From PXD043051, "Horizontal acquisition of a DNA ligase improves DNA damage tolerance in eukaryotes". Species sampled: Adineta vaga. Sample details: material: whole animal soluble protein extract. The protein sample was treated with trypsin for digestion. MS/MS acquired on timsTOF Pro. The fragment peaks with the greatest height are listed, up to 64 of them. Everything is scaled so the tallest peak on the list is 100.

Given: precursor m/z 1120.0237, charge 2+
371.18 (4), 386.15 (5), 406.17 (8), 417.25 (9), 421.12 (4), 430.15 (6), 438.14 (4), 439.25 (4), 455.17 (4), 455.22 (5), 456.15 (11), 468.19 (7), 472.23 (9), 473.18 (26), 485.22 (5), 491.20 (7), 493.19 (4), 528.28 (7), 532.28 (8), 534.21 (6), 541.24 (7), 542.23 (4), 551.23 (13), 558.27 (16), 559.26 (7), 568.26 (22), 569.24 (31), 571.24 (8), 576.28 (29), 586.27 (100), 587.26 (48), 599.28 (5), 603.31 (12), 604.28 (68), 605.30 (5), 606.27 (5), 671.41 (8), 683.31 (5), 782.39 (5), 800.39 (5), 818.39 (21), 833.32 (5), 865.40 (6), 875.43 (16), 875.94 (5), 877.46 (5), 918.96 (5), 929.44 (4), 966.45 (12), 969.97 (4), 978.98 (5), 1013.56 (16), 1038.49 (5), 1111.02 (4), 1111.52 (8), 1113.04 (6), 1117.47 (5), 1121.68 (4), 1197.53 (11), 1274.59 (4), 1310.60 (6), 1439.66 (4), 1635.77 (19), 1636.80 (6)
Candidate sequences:
#1 GNMTSIPVELC[Carbamidomethyl]ATFDADEIR (prob. 99%)
Calculated monoisotopic mass: 2238.0297 Da | Precursor mass error: +1.4 ppm | Bond coverage: 10 of 19 | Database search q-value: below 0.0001 | Residues whose order the peaks leave open: G1-S5, P7-V8, C11-A12, F14-D15, E18-R20
Interpreted peaks:
371.18 4 ?
386.15 5 b(4)-H2O
406.17 8 ?
417.25 9 y(3)
421.12 4 ?
430.15 6 ?
438.14 4 ?
439.25 4 internal IPVE
455.17 4 ?
455.22 5 ?
456.15 11 ?
468.19 7 ?
472.23 9 ?
473.18 26 b(5)-H2O
485.22 5 ?
491.20 7 b(5)
493.19 4 ?
528.28 7 ?
532.28 8 y(4)
534.21 6 ?
541.24 7 ?
542.23 4 ?
551.23 13 ?
558.27 16 ?
559.26 7 ?
568.26 22 ?
569.24 31 ?
571.24 8 ?
576.28 29 a(6)
586.27 100 b(6)-H2O
587.26 48 b(6)-NH3
599.28 5 internal PVELC[Carbamidomethyl]
603.31 12 y(5)
604.28 68 b(6)
605.30 5 ?
606.27 5 ?
671.41 8 ?
683.31 5 b(7)-H2O
782.39 5 b(8)-H2O
800.39 5 b(8)
818.39 21 y(14) 2+
833.32 5 ?
865.40 6 y(7)
875.43 16 ?
875.94 5 ?
877.46 5 ?
918.96 5 ?
929.44 4 b(9)
966.45 12 y(8)
969.97 4 ?
978.98 5 ?
1013.56 16 ?
1038.49 5 ?
1111.02 4 prec-H2O 2+
1111.52 8 prec-NH3 2+
1113.04 6 ?
1117.47 5 ?
1121.68 4 ?
1197.53 11 y(10)
1274.59 4 ?
1310.60 6 y(11)
1439.66 4 y(12)
1635.77 19 y(14)
1636.80 6 ?